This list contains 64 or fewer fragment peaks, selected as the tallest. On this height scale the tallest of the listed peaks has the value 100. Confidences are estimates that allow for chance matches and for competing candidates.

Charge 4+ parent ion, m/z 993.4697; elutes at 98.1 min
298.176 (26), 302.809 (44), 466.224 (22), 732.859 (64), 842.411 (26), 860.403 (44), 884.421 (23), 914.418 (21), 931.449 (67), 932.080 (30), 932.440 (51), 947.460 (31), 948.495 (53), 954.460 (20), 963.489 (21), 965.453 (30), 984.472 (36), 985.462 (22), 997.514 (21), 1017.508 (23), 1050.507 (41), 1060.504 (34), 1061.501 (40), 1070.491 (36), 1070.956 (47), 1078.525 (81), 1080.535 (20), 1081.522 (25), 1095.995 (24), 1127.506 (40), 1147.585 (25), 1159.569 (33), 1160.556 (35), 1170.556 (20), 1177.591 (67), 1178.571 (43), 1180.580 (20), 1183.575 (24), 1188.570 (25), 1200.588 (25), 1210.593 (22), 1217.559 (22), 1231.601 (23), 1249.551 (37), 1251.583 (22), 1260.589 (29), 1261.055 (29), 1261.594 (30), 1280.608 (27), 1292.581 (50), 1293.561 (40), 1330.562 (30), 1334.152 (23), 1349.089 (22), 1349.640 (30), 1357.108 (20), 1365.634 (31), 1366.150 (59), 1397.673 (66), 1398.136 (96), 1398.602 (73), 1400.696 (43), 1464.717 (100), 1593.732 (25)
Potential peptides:
#1 IGYNPDTVAFVPISGWNGDNM(ox)LEPSANM(ox)PWFKGWK: high
Mods: oxidation on M21 and oxidation on M28; Calculated mass: 3969.8495 Da; Error: +0.1 ppm; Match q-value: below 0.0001; Neutral mass: 3969.850 Da; Residues the ladder does not order: I1-V8, S14-W16, G18-D19, N20-L22, P24-S25, A26-M28, P29-K35
Peak labels:
mz,ion
948.495,y7
1280.608,y10
1464.717,y12
732.859,y12++
1593.732,y13
984.472,y16++
1070.491,y18++
1127.506,y19++
1292.581,y22++
1349.089,y23++
932.080,y24+++
860.403,b8
931.449,b9
1078.525,b10
1177.591,b11
1349.640,y11-H2O
842.411,b8-H2O
914.418,b9-NH3
1060.504,b10-H2O
1061.501,b10-NH3
1159.569,b11-H2O
1160.556,b11-NH3
298.176,int(PIS)

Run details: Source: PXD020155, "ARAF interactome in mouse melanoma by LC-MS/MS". The sample was prepared from Mus musculus. Digestion enzyme: trypsin. Instrument = Q Exactive HF-X; fragmentation = HCD.